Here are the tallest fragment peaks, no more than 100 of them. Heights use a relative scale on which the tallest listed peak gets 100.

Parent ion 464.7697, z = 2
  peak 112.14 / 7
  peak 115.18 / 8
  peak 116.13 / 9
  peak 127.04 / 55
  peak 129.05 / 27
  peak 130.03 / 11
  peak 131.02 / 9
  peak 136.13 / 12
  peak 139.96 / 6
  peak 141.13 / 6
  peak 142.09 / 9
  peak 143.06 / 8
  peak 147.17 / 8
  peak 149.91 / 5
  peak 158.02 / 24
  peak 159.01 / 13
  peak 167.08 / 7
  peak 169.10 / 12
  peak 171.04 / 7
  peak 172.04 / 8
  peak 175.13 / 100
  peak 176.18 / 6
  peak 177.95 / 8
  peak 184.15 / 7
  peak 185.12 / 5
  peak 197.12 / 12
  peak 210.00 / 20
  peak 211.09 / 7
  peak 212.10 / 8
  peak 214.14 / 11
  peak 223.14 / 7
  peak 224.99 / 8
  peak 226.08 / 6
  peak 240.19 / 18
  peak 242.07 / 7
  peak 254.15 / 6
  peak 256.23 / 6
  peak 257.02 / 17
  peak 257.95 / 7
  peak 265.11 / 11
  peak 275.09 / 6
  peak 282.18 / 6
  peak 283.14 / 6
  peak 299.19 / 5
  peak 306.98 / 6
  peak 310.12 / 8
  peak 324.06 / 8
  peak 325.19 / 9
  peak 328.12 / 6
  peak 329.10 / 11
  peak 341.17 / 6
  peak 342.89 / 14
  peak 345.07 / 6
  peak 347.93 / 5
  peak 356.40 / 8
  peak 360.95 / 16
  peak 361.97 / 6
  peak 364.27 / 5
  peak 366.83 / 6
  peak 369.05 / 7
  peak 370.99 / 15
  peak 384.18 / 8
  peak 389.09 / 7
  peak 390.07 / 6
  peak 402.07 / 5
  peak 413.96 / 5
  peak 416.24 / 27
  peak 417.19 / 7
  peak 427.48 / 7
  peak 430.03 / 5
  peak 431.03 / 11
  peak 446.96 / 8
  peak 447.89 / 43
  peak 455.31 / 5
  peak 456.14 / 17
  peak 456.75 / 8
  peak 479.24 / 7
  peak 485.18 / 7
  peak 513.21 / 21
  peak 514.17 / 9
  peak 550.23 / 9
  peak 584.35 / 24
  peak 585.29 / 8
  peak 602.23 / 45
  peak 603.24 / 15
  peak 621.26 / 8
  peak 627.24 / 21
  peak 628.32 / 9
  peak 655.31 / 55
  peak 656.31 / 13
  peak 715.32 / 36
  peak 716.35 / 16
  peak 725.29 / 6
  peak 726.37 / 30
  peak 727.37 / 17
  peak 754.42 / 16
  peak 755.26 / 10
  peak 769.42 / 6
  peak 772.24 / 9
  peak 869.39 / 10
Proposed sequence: [+57.0215]-RLGEAAVR
Probability: 0.85
PTMs: carbamidomethylation on the N-terminus; Formula: C38H69N15O12; Mass error: -0.2 ppm; Intensity explained: 33%; Species: Rattus norvegicus
Fragment annotation: 175.13 is y1, 214.14 is b1, 256.23 is y2-H2O, 299.19 is a2, 310.12 is b2-NH3, 384.18 is b3, 416.24 is y4, 417.19 is y4 isotope, 513.21 is b4, 514.17 is b4 isotope, 584.35 is b5, 602.23 is y6, 603.24 is y6 isotope, 655.31 is b6, 656.31 is b6 isotope, 715.32 is y7, 716.35 is y7 isotope, 754.42 is b7

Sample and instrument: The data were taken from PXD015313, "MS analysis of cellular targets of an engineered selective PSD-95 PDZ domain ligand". The specimen is from Rattus norvegicus. Streptavidin pull-down of biotinylated baits from rat brain RIPA lysate; SDS-PAGE, in-gel trypsin digestion; nanoLC C18 (50 cm) 105 min gradient; Orbitrap Fusion Lumos, positive DDA, HCD, ion trap MS/MS. Sample conditions: strain: Sprague-Dawley; material: brain lysate pull-down; extract: streptavidin pull-down, in-gel tryptic digest. For digestion, trypsin was used. These are HCD spectra acquired on Orbitrap Fusion Lumos. Expect fragment mass errors of up to 0.5 m/z.